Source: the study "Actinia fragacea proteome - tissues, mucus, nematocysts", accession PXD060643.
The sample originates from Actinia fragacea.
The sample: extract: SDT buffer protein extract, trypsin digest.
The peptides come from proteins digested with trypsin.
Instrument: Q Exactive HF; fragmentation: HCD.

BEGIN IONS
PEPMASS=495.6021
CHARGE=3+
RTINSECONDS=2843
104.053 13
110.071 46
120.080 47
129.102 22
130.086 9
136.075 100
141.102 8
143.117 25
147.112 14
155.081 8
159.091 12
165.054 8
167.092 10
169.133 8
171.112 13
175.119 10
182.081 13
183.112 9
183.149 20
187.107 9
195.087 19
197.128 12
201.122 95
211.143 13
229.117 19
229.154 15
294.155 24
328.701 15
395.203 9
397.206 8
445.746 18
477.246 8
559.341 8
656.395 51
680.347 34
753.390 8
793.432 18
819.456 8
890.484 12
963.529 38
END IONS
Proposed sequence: DLVGHPLYIQMAK - 85%
Molecular formula: C68H109N17O18S | Monoisotopic mass: 1483.7857 Da | Explained intensity: 55% | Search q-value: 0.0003 | Protein match: Guanylate cyclase (LOC116296150, A0A6P8HXB2) | Position in protein: 760-772 | Neutral mass: 1483.784 Da
Fragment assignments: 104.05 (imm(M)), 110.07 (imm(H)), 129.10 (y1-H2O), 130.09 (y1-NH3), 136.08 (imm(Y)), 147.11 (y1), 167.09 (GH-CO internal), 183.15 (PL-CO internal), 195.09 (GH internal), 201.12 (a2), 211.14 (PL internal), 229.12 (b2), 294.16 (VGH internal), 477.25 (y4), 753.39 (y6), 963.53 (y8)